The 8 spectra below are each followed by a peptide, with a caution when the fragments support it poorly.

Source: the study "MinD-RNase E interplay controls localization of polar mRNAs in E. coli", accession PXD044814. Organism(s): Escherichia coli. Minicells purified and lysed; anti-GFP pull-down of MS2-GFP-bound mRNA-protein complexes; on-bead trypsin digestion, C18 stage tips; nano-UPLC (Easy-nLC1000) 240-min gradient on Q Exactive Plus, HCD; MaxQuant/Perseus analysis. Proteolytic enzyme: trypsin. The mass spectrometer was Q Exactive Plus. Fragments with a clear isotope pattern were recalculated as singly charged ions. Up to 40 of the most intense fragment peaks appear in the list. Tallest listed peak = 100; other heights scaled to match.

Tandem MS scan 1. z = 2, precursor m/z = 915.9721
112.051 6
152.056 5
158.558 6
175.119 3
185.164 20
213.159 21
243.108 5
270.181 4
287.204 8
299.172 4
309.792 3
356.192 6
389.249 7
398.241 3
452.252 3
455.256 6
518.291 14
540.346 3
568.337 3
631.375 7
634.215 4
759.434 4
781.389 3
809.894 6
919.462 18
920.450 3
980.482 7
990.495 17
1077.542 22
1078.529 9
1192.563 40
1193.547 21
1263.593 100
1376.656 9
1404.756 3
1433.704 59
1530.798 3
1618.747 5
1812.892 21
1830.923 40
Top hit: not identified

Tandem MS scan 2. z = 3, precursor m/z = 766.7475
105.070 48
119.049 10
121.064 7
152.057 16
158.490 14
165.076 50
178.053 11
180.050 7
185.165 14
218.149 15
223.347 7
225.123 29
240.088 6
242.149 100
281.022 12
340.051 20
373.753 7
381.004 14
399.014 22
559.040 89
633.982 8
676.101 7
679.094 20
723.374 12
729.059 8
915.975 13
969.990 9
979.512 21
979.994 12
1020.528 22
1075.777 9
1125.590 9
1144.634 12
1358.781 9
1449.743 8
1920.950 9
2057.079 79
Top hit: IQVGANDNQTITIDLKQIDAK
Confidence: possible
Other possibilities: -
Peaks accounted for: {"242.149": "b2", "2057.079": "y19", "225.123": "b2-NH3", "1020.528": "y19-NH3^2", "979.512": "y18^2", "218.149": "y2", "1358.781": "y12"}

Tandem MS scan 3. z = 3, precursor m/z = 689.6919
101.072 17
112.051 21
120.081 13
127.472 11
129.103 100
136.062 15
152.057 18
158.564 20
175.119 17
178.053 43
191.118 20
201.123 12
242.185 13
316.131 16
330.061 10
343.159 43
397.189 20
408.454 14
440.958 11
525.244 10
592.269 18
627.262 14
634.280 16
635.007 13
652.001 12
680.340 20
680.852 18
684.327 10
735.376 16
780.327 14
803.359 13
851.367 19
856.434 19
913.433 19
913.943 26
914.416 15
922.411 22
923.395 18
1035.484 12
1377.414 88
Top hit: no reliable match

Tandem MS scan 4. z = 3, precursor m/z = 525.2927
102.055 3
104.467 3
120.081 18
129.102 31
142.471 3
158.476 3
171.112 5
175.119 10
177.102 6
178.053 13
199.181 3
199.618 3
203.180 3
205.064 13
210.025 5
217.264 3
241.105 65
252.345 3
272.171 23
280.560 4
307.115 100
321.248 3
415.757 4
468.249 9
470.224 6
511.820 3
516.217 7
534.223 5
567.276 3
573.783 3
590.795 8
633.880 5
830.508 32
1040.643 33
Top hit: M[Oxidation]GTLDPLGTNIKLGK
Confidence: possible
Other possibilities: -
Peaks accounted for: {"1040.643": "y10", "830.508": "y8", "129.102": "y1-H2O", "205.064": "b2", "470.224": "b5-CH4SO", "534.223": "b5", "415.757": "y8^2", "567.276": "b6-CH4SO", "511.820": "y10-H2O^2"}

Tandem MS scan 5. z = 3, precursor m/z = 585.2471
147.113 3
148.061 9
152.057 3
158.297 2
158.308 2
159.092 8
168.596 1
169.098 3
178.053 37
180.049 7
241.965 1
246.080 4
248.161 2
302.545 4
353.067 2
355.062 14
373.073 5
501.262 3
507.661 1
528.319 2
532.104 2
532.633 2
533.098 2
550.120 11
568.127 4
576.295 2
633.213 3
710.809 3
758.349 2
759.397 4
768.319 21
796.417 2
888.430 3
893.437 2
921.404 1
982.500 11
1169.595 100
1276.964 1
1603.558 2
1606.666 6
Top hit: no reliable match

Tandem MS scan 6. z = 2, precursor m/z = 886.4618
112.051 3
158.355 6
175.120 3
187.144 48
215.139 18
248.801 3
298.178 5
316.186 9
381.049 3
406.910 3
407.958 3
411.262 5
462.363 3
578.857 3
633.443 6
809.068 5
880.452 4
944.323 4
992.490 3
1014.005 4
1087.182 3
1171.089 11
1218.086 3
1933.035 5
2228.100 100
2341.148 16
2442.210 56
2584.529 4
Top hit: no reliable match

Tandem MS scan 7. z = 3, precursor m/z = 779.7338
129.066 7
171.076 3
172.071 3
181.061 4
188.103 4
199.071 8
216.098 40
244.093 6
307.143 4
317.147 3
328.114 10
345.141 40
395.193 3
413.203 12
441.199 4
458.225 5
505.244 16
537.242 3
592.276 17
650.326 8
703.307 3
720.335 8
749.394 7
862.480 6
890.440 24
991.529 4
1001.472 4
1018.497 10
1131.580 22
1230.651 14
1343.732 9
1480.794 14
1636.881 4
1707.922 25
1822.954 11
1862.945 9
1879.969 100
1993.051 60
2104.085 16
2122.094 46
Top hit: not identified

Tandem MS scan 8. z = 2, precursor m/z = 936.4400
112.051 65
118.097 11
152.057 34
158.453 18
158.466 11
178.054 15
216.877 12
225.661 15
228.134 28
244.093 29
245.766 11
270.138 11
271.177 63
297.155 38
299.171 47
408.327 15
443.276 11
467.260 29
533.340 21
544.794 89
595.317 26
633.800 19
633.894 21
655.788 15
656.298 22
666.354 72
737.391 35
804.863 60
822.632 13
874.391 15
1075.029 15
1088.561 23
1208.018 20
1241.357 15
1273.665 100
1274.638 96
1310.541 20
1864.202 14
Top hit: MQDRNFDDIAEKFSR
Confidence: possible
Other possibilities: -
Peaks accounted for: {"666.354": "y5", "737.391": "y6"}